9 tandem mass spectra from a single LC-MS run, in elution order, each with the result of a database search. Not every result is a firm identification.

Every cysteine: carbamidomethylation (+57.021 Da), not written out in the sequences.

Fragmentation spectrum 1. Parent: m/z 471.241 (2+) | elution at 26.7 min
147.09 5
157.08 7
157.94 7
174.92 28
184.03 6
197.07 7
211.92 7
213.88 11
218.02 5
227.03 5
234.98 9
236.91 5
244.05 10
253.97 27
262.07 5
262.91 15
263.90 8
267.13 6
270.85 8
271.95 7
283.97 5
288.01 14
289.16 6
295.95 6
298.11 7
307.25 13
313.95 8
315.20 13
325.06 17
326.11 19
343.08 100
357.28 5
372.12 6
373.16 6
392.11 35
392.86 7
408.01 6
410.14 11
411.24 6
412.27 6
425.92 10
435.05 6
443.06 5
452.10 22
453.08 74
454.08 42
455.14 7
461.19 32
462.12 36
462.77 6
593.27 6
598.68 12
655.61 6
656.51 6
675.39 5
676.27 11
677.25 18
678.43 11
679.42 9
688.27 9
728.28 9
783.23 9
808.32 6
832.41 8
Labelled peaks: none made
Peptide call: no confident match

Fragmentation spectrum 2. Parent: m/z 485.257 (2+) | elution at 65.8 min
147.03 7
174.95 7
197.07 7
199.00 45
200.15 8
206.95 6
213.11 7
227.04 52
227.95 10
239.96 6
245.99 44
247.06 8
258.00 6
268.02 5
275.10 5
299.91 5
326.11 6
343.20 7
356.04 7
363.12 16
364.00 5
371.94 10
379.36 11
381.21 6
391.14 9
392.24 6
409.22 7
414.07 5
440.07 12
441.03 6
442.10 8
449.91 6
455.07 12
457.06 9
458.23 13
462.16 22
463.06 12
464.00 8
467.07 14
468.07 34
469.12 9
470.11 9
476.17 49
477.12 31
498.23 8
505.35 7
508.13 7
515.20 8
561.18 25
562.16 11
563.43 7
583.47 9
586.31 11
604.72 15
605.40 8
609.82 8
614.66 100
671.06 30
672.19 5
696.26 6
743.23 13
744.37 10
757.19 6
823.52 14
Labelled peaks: none made
Peptide call: unidentified

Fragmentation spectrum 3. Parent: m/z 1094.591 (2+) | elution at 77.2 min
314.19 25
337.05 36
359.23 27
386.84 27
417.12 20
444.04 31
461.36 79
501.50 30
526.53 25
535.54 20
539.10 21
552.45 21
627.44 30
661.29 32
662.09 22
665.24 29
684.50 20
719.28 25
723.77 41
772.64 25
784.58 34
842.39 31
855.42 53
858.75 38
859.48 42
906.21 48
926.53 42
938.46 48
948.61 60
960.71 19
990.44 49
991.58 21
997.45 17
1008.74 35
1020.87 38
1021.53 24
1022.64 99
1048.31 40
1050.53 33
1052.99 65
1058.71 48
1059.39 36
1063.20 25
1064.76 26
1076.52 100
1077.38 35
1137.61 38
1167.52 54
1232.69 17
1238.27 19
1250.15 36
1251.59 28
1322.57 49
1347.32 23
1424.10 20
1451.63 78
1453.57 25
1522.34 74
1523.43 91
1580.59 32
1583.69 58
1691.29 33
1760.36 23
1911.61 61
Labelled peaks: none made
Peptide call: not identified

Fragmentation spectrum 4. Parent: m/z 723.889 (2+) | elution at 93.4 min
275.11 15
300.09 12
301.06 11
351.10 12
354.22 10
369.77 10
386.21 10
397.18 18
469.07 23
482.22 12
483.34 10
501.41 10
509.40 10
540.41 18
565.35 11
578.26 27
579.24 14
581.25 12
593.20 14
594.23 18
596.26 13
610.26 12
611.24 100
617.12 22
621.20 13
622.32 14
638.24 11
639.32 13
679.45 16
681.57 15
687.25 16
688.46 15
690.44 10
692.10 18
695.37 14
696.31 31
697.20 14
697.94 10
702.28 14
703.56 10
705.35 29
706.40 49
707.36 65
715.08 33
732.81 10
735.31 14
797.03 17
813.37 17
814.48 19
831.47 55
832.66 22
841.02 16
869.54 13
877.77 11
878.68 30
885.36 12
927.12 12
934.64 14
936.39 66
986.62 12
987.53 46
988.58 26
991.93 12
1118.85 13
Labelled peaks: none made
Peptide call: unknown

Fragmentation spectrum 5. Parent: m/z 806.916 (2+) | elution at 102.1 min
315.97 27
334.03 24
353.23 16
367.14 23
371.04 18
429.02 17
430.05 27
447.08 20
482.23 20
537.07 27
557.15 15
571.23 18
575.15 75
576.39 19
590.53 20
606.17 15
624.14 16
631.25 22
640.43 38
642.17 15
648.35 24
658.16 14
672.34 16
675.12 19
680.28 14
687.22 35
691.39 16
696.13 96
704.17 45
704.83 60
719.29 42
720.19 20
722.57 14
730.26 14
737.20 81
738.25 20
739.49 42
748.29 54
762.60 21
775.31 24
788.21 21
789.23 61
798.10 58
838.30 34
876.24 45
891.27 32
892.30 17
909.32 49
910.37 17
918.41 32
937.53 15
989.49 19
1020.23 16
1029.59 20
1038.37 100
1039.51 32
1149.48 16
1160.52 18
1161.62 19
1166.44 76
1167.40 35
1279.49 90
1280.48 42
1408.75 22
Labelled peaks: 334.03: y3 | 447.08: y4 | 575.15: y5 | 704.17: y6 | 775.31: y7 | 876.24: y8 | 989.49: y9 | 367.14: b3 | 537.07: b5 | 624.14: b6 | 737.20: b7 | 838.30: b8 | 909.32: b9 | 1038.37: b10 | 1166.44: b11 | 1279.49: b12 | 640.43: b12^2 | 704.83: b13^2 | 748.29: b14^2 | 315.97: y3-H2O | 429.02: y4-H2O | 557.15: y5-H2O | 606.17: b6-H2O | 891.27: b9-H2O | 1149.48: b11-NH3 | 798.10: p-H2O^2 | 738.25: b7+i | 910.37: b9+i | 1039.51: b10+i | 1167.40: b11+i | 1280.48: b12+i
Peptide call: TQHLGSITAEQLESV - 99%
Theoretical neutral mass: 1611.8104 Da
Bonds covered: 11 of 14
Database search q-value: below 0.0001

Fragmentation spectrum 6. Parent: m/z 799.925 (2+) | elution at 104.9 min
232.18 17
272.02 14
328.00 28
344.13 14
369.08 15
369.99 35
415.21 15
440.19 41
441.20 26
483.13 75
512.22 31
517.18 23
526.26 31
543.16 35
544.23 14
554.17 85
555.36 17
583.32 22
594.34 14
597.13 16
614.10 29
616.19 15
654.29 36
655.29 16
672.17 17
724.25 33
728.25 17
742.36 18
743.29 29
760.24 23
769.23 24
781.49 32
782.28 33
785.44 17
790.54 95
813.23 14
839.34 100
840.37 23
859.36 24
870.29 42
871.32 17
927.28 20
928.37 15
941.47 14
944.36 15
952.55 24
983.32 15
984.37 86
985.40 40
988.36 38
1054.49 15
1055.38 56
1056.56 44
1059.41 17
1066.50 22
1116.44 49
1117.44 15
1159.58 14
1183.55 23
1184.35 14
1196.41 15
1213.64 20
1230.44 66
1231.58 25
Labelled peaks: 517.18: y5 | 616.19: y6 | 859.36: y8 | 988.36: y9 | 1059.41: y10 | 1116.44: y11 | 1230.44: y12 | 672.17: y13^2 | 369.08: b4 | 483.13: b5 | 983.32: b10 | 594.34: b7-NH3 | 512.22: a6 | 583.32: a7 | 790.54: p-H2O^2 | 1117.44: y11+i | 1231.58: y12+i
Peptide call: VGVINGAEQDVAEVAK - 95%
Theoretical neutral mass: 1597.8312 Da
Bonds covered: 8 of 15
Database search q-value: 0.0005

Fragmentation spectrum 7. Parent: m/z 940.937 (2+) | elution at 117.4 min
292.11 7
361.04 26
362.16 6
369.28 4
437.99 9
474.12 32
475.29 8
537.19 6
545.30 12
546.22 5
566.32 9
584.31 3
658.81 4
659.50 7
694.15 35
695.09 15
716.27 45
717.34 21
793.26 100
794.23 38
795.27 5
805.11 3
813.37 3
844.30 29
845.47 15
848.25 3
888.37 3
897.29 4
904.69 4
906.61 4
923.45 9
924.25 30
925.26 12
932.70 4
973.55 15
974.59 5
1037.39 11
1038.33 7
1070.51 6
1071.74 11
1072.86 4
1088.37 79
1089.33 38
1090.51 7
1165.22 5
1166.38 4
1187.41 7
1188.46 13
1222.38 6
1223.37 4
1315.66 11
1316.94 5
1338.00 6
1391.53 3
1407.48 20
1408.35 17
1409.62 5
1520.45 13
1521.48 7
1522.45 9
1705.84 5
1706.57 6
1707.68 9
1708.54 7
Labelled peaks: 361.04: y2 | 474.12: y3 | 545.30: y4 | 659.50: y5 | 716.27: y6 | 844.30: y7 | 973.55: y8 | 1088.37: y9 | 1187.41: y10 | 1315.66: y11 | 437.99: b3 | 566.32: b4 | 694.15: b5 | 793.26: b6 | 1037.39: b8 | 1165.22: b9 | 1222.38: b10 | 1407.48: b12 | 1520.45: b13 | 1706.57: b14 | 1070.51: y9-H2O | 362.16: y2+i | 475.29: y3+i | 546.22: y4+i | 695.09: b5+i | 717.34: y6+i | 794.23: b6+i | 845.47: y7+i | 974.59: y8+i | 1038.33: b8+i | 1089.33: y9+i | 1166.38: b9+i | 1223.37: b10+i | 1408.35: b12+i | 1521.48: b13+i
Peptide call: (pyro)-QYYQQVDEQGNALWR - 99%
Theoretical neutral mass: 1879.8489 Da
Bonds covered: 12 of 14
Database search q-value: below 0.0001

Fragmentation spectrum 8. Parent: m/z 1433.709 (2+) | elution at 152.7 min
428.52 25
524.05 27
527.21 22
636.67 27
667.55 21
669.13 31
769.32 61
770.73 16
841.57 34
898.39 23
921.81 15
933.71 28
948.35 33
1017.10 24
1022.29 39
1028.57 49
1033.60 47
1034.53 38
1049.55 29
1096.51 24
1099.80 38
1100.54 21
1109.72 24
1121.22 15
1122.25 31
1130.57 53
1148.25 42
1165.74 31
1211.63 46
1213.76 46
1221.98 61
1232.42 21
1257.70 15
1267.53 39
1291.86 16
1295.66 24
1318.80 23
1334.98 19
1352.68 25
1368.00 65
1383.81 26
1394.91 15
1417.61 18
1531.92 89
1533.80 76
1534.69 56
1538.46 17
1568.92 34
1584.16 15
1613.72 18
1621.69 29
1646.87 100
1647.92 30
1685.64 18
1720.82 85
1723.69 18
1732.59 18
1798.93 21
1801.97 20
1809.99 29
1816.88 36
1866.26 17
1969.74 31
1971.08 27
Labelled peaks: none made
Peptide call: no reliable match

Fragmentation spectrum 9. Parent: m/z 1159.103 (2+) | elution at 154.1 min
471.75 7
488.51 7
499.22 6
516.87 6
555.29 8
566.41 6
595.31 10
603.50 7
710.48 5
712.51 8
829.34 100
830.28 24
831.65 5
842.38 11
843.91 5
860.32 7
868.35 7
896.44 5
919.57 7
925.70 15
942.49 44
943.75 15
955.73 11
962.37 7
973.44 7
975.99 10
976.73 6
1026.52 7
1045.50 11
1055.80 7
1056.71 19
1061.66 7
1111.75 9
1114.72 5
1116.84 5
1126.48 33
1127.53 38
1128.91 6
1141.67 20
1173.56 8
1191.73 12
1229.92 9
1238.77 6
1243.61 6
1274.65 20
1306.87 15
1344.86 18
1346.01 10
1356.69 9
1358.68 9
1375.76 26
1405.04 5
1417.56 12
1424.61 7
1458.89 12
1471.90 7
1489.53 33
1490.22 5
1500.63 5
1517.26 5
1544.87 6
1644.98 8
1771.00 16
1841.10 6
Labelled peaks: 829.34: y8 | 942.49: y9 | 1055.80: y10 | 1126.48: y11 | 1344.86: y13 | 860.32: b9 | 973.44: b10 | 1191.73: b12 | 1375.76: b14 | 1841.10: b19 | 842.38: b9-H2O | 1026.52: b11-H2O | 1173.56: b12-H2O | 830.28: y8+i | 1346.01: y13+i
Peptide call: SATGLDEDALAFALLPLAAACAR - 90%
Theoretical neutral mass: 2316.1784 Da
Bonds covered: 7 of 22
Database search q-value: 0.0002

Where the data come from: Sample source (organism): Escherichia coli. The study compares the proteome of Escherichia coli in exponential growth in LB with cells that were suddenly shifted to carbon-free M9 salts for 4 hours. Each condition has two biological replicates, analysed label-free. Experimental condition: material: cells. Digestion: trypsin. Spectra were acquired by CID fragmentation; the instrument was LTQ Orbitrap Elite. Fragment masses are of low resolution, good to about 0.5 m/z.